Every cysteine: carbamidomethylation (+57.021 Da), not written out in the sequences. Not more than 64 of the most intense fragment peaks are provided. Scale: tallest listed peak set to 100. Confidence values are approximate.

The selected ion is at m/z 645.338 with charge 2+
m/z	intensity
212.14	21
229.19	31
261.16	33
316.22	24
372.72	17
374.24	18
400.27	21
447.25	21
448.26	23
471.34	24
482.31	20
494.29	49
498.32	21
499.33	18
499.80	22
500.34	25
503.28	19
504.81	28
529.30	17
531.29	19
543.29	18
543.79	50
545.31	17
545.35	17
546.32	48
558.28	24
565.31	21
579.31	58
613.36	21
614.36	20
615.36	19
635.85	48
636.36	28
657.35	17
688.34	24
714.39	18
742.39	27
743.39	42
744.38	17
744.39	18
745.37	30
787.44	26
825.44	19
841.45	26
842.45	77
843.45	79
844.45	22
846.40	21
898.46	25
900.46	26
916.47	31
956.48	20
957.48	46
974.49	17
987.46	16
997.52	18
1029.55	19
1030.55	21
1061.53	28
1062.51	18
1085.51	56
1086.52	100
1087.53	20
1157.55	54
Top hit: LM(ox)IEQNTKSPL [almost certain]
PTMs: oxidation on M2; Molecular formula: C55H96N14O19S; Theoretical neutral mass: 1288.6697 Da; Bonds covered: 7 of 10; Protein's organism: Homo sapiens; Order taken from the database: L1-M2, Q5-N6, P10-L11
Fragment matches:
m/z 635.85: p-H2O^2+
m/z 957.48: b8-NH3
m/z 261.16: b2
m/z 229.19: y2
m/z 916.47: y8
m/z 745.37: b6
m/z 1061.53: b9
m/z 787.44: y7
m/z 898.46: y8-H2O
m/z 316.22: y3
m/z 613.36: b5-H2O
m/z 846.40: b7
m/z 956.48: b8-H2O
m/z 1029.55: y9
m/z 503.28: b4
m/z 1062.51: b9 13C
m/z 374.24: b3
m/z 545.35: y5
m/z 974.49: b8

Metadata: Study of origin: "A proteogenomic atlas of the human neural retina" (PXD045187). The sample originates from Homo sapiens. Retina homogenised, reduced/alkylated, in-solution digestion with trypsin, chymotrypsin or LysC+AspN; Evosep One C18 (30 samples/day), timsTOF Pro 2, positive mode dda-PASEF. Sample conditions: material: neural retina; clinical group: healthy (no visual impairment). Proteolysis: chymotrypsin. Spectra were acquired on timsTOF Pro 2. Fragments were measured at unit resolution, so match them within 0.5 m/z.